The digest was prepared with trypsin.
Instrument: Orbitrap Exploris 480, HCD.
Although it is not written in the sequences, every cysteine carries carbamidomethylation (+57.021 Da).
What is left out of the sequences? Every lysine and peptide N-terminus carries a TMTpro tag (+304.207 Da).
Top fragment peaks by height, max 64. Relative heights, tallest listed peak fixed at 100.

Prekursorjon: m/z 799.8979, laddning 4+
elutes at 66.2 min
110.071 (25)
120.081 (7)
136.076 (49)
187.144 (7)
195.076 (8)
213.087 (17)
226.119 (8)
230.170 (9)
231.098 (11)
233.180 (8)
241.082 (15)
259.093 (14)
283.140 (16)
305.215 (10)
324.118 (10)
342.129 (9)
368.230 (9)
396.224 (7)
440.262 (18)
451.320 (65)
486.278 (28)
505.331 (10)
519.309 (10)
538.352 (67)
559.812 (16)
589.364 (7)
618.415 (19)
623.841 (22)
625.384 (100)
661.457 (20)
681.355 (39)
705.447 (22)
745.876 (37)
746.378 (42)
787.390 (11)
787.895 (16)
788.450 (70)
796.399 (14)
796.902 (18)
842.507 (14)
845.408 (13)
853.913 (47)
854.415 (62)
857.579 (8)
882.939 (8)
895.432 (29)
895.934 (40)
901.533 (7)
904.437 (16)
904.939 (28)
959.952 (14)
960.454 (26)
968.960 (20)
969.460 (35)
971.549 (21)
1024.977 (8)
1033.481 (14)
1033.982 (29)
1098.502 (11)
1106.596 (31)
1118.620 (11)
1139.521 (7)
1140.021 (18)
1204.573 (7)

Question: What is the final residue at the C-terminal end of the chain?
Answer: Lysine (K).

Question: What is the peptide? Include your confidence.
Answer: SLLSHEFQDETDTEEETLYSSK
Probability: 0.99

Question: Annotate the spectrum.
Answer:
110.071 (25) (imm. H)
120.081 (7) (imm. F)
136.076 (49) (imm. Y)
187.144 (7) (unknown)
195.076 (8) (unknown)
213.087 (17) (int(ET-H2O))
226.119 (8) (unknown)
230.170 (9) (unknown)
231.098 (11) (int(ET))
233.180 (8) (unknown)
241.082 (15) (int(EE-H2O))
259.093 (14) (int(EE))
283.140 (16) (unknown)
305.215 (10) (cleaved tag)
324.118 (10) (unknown)
342.129 (9) (unknown)
368.230 (9) (unknown)
396.224 (7) (unknown)
440.262 (18) (unknown)
451.320 (65) (y1)
486.278 (28) (b6^2+)
505.331 (10) (b2)
519.309 (10) (unknown)
538.352 (67) (y2)
559.812 (16) (b7^2+)
589.364 (7) (unknown)
618.415 (19) (b3)
623.841 (22) (b8^2+)
625.384 (100) (y3)
661.457 (20) (unknown)
681.355 (39) (b9^2+)
705.447 (22) (b4)
745.876 (37) (b10^2+)
746.378 (42) (b10^2+ 13C)
787.390 (11) (b11-H2O^2+)
787.895 (16) (b11-H2O^2+ 13C)
788.450 (70) (y4)
796.399 (14) (b11^2+)
796.902 (18) (b11^2+ 13C)
842.507 (14) (b5)
845.408 (13) (b12-NH3^2+)
853.913 (47) (b12^2+)
854.415 (62) (b12^2+ 13C)
857.579 (8) (unknown)
882.939 (8) (unknown)
895.432 (29) (b13-H2O^2+)
895.934 (40) (b13-H2O^2+ 13C)
901.533 (7) (y5)
904.437 (16) (b13^2+)
904.939 (28) (b13^2+ 13C)
959.952 (14) (b14-H2O^2+)
960.454 (26) (b14-NH3^2+)
968.960 (20) (b14^2+)
969.460 (35) (b14^2+ 13C)
971.549 (21) (b6)
1024.977 (8) (unknown)
1033.481 (14) (b15^2+)
1033.982 (29) (b15^2+ 13C)
1098.502 (11) (unknown)
1106.596 (31) (unknown)
1118.620 (11) (b7)
1139.521 (7) (b17-H2O^2+)
1140.021 (18) (b17-NH3^2+)
1204.573 (7) (unknown)

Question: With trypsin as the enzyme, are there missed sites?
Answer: None present.

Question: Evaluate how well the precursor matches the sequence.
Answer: Expected m/z 799.8971; deviation +1.0 ppm.

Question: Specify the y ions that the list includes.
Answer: y1, y2, y3, y4 and y5.